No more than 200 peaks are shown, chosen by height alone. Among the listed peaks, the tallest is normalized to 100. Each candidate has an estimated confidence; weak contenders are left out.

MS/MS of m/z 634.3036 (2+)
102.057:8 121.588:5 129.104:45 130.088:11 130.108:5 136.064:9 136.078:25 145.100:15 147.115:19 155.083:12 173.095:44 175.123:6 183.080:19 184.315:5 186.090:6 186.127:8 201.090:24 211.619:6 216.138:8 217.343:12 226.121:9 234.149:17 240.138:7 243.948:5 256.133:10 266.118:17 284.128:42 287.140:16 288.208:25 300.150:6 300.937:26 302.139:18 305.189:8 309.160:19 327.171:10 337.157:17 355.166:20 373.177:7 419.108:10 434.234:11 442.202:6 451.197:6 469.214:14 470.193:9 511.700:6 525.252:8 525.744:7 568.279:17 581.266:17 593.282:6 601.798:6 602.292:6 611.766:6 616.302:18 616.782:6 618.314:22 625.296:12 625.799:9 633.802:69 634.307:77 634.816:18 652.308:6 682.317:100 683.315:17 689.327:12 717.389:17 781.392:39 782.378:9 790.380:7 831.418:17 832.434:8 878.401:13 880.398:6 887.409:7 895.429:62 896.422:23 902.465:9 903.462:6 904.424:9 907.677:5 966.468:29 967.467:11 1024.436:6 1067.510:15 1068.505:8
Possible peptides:
1. EATANVTM[Oxidation]EASK, probability 99%
Chemical formula: C50H86N14O22S
Theoretical neutral mass: 1266.5762 Da
Mass error: +13.0 ppm
Cleavages seen: 10 of 11
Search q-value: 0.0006
Neutral mass: 1266.593 Da
Order not shown by the fragments: E1-A2
Marked peaks: a1 102.057, y1-H2O 129.104, y1-NH3 130.088, y1-H2O M+1 130.108, y1 147.115, a2 173.095, b2-H2O 183.080, int(AN) 186.090, b2 201.090, y2-H2O 216.138, y2 234.149, b3-H2O 284.128, int(TAN) 287.140, b3 302.139, y3 305.189, b4-H2O 355.166, b4 373.177, y4 434.234, b5-H2O 469.214, b5-NH3 470.193, y10-H2O++ 525.252, y10-NH3++ 525.744, b6-H2O 568.279, y5 581.266, y6-CH4SO 618.314, precursor-H2O++ 625.296, precursor-H2O++ M+1 625.799, precursor++ 634.307, y6 682.317, y6 M+1 683.315, y7-CH4SO 717.389, y7 781.392, y8-NH3 878.401, y8 895.429, y9-CH4SO 902.465, y9-CH4SO M+1 903.462, y9 966.468, y9 M+1 967.467, y10 1067.510, y10 M+1 1068.505

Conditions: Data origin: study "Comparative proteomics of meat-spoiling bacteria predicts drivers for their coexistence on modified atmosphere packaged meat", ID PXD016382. Conditions of this sample: material: bacterial cells; medium: meat simulation medium; time: exponential growth phase. Peptides were produced with trypsin as the protease. Mass spectrometer: Q Exactive HF-X. Fragmentation method: HCD.